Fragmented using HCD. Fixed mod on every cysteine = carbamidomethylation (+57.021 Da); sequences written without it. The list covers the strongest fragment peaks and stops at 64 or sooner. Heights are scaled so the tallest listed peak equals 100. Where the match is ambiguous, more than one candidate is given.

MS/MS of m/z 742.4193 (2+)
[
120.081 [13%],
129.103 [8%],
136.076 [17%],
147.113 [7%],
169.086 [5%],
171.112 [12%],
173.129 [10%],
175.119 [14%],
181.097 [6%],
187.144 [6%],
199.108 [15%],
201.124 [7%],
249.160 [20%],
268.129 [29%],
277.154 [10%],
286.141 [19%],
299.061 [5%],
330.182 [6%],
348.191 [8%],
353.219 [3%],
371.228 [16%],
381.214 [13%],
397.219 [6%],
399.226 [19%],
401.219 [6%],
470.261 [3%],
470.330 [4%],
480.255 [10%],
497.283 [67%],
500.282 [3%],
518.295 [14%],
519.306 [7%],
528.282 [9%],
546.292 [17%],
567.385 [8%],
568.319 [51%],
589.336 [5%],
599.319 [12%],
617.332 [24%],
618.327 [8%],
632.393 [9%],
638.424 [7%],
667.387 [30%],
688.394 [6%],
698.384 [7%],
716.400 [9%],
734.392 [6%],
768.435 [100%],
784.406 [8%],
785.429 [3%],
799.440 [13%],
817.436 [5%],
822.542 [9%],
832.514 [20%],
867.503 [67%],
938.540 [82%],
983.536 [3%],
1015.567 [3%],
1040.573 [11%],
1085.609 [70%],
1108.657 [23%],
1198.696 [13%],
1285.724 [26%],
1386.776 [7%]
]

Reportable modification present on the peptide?
No, none.

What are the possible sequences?
PTSLFAVTVAPPGAR, near certain

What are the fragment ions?
120.081 [imm. F], 171.112 [a_2], 173.129 [int. SL-CO], 175.119 [y_1], 181.097 [b_2-H2O], 199.108 [b_2], 201.124 [int. SL], 268.129 [b_3-H2O], 286.141 [b_3], 330.182 [int. SLF-H2O], 348.191 [int. SLF], 371.228 [a_4], 381.214 [b_4-H2O], 399.226 [b_4], 480.255 [y_5-NH3], 497.283 [y_5], 518.295 [a_5], 528.282 [b_5-H2O], 546.292 [b_5], 568.319 [y_6], 589.336 [a_6], 599.319 [b_6-H2O], 617.332 [b_6], 667.387 [y_7], 698.384 [b_7-H2O], 716.400 [b_7], 768.435 [y_8], 799.440 [b_8-H2O], 867.503 [y_9], 938.540 [y_10], 1085.609 [y_11], 1198.696 [y_12], 1285.724 [y_13], 1386.776 [y_14]

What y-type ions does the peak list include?
y1, y5, y6, y7, y8, y9, y10, y11, y12, y13 and y14.

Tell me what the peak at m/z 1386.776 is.
m/z 1386.776 is assigned as y_14, that is, the last 14 residues (TSLFAVTVAPPGAR), charge 1+.